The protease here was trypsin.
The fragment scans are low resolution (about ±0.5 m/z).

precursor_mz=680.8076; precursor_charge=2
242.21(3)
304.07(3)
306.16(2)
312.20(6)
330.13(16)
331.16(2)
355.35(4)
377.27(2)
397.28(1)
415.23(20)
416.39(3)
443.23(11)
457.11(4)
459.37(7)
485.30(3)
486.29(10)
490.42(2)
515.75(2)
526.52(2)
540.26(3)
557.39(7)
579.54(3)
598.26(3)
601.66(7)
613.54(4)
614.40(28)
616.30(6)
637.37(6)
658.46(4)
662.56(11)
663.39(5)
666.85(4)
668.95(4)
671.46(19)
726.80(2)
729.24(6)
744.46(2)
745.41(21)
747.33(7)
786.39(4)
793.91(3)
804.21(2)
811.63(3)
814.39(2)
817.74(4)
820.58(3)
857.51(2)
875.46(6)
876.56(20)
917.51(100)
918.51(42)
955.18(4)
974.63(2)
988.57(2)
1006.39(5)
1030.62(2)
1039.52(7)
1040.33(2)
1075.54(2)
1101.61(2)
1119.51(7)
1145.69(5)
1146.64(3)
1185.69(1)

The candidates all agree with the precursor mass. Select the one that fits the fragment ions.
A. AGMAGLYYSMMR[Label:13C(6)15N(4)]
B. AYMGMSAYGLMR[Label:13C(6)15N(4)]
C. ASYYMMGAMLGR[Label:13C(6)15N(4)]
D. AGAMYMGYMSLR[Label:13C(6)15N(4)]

Final answer: C, ASYYMMGAMLGR[Label:13C(6)15N(4)]. Number of matched b and y ions: 5 for A, 2 for B, 16 for C and 4 for D.

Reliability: 0.99
Peak annotations: 242.21 = y2 | 355.35 = y3 | 485.30 = b4 | 486.29 = y4 | 540.26 = y5-17 | 557.39 = y5 | 598.26 = b5-18 | 614.40 = y6 | 616.30 = b5 | 729.24 = b6-18 | 745.41 = y7 | 747.33 = b6 | 786.39 = b7-18 | 804.21 = b7 | 875.46 = b8 | 876.56 = y8 | 1006.39 = b9 | 1039.52 = y9 | 1040.33 = y9 M+1 | 1119.51 = b10